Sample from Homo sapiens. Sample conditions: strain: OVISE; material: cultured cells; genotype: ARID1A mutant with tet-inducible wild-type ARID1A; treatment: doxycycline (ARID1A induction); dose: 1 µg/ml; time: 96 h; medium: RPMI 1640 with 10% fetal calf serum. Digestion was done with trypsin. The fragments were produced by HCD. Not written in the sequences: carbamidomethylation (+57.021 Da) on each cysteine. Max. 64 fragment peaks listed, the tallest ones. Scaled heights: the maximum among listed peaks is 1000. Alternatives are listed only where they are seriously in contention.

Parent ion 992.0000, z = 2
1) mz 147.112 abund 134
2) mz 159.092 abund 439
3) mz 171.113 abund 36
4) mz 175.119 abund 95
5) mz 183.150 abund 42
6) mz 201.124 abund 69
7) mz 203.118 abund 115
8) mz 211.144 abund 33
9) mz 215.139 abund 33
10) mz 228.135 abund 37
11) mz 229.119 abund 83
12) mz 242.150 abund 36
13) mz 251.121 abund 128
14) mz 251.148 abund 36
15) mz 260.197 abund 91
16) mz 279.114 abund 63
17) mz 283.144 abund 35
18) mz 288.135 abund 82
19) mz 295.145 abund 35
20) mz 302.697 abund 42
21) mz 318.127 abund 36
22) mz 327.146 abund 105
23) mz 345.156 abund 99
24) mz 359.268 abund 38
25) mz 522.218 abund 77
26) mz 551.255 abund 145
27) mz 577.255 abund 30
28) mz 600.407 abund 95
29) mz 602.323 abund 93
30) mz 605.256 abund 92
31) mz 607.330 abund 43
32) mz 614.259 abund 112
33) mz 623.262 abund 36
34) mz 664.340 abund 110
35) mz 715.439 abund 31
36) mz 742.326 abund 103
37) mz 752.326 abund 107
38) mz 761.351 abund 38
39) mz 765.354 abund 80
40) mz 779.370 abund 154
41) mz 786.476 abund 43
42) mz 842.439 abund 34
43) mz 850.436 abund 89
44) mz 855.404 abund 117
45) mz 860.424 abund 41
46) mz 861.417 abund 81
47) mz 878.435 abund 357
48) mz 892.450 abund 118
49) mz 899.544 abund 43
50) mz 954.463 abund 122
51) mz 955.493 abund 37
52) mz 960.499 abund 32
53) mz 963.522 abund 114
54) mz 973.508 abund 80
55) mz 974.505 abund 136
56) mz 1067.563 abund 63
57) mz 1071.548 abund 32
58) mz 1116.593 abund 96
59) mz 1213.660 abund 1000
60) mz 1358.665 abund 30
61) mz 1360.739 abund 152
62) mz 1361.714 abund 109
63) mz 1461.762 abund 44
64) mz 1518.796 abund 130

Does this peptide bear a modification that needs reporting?
No, none to report.

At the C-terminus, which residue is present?
Lysine, K.

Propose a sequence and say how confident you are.
FMWGTFPGCLADQLVLK
How sure: very strong

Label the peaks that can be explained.
147.112: y1; 159.092: immonium W; 242.150: int(QL); 251.121: a2; 260.197: y2; 279.114: b2; 318.127: int(MW); 327.146: int(WGT-H2O); 345.156: int(WGT); 359.268: y3; 522.218: b4; 600.407: y5; 605.256: b5-H2O; 607.330: y11++; 614.259: int(PGCLAD); 623.262: b5; 715.439: y6; 752.326: b6-H2O; 786.476: y7; 899.544: y8; 1116.593: y10; 1213.660: y11; 1360.739: y12; 1461.762: y13; 1518.796: y14

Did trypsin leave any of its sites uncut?
Zero.

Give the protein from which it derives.
Small ribosomal subunit protein uS3m (MRPS24, Q96EL2), residues 95 to 111.

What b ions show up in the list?
b2, b4 and b5.